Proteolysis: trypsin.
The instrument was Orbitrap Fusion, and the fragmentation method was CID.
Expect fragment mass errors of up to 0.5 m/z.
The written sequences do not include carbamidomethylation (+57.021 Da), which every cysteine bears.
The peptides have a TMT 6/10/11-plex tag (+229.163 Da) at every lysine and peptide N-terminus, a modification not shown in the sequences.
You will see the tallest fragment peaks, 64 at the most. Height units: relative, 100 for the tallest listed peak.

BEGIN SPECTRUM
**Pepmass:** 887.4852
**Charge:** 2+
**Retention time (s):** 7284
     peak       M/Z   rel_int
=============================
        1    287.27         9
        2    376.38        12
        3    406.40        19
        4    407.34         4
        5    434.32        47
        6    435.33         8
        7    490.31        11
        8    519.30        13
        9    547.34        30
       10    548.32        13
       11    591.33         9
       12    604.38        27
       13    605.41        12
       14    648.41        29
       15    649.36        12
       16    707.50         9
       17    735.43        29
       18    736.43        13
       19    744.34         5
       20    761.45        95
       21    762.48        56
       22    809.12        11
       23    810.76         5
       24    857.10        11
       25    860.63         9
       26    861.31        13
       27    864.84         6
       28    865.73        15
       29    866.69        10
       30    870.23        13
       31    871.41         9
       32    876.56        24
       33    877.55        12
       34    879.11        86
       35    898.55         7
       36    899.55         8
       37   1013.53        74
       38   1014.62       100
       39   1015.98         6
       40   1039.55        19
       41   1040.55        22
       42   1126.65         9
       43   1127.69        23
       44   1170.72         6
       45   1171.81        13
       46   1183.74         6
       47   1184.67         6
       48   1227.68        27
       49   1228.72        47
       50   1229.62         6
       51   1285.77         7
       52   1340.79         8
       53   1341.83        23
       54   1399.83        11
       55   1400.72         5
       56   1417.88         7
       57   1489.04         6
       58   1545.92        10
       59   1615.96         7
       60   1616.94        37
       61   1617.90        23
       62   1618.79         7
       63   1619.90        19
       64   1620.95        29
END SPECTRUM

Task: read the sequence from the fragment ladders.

The precursor ion (m/z 887.4852, charge 2+) has a neutral mass of 1772.956 Da.

y series from the C-terminal end, starting value H2O + H+ (19.018):
y1 376.38: +357.36 = K(+229.16)
y2 490.31: +113.93 = N
y3 591.33: +101.02 = T
y4 648.41: +57.08 = G
y5 761.45: +113.04 = L/I
y6 876.56: +115.11 = D
y7 1039.55: +162.99 = Y
y8 1170.72: +131.17 = M
y9 1227.68: +56.96 = G
y10 1340.79: +113.11 = L/I
Gap between the last y ion and the whole peptide (MH+): 433.17 = a mass that would fit F + G, or G + M(+15.99), after taking off the terminal +229.16

Stepping through the b ions from the N-terminus, beginning from a proton (1.007):
b1 287.27: +286.26 = G with the terminal +229.16
b2 434.32: +147.05 = F
b3 547.34: +113.02 = L/I
b4 604.38: +57.04 = G
b5 735.43: +131.05 = M
b6 898.55: +163.12 = Y
b7 1013.53: +114.98 = D
b8 1126.65: +113.12 = L/I
b9 1183.74: +57.09 = G
The whole peptide (MH+ - H2O) lies 572.21 above the last b ion, matching a gap, not read here

Match = GFIGMYDLGTNK, mass (calc.) = 1772.954 Da. Note that the steps do not separate L from I.

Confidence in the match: 0.99
Peak annotations: 287.27 -> b_1 | 376.38 -> y_1 | 406.40 -> a_2 | 434.32 -> b_2 | 435.33 -> b_2 isotope | 490.31 -> y_2 | 519.30 -> a_3 | 547.34 -> b_3 | 548.32 -> b_3 isotope | 591.33 -> y_3 | 604.38 -> b_4 | 605.41 -> b_4 isotope | 648.41 -> y_4 | 649.36 -> y_4 isotope | 707.50 -> a_5 | 735.43 -> b_5 | 736.43 -> b_5 isotope | 761.45 -> y_5 | 762.48 -> y_5 isotope | 876.56 -> y_6 | 877.55 -> y_6 isotope | 898.55 -> b_6 | 1013.53 -> b_7 | 1039.55 -> y_7 | 1126.65 -> b_8 | 1170.72 -> y_8 | 1183.74 -> b_9 | 1184.67 -> b_9 isotope | 1227.68 -> y_9 | 1340.79 -> y_10